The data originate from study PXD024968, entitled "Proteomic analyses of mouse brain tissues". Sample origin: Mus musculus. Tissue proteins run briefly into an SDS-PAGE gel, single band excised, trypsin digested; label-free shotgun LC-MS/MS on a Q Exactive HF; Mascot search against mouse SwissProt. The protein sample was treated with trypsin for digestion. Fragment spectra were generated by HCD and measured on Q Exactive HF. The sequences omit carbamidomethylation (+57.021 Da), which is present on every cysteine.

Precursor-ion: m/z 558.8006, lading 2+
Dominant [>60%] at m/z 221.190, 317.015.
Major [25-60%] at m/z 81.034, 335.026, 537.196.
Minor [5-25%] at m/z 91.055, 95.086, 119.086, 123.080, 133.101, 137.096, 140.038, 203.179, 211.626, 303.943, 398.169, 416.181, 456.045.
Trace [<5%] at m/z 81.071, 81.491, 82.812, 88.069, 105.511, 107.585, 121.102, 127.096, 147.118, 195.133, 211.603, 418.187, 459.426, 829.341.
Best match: not identified
Observed mass: 1115.587 Da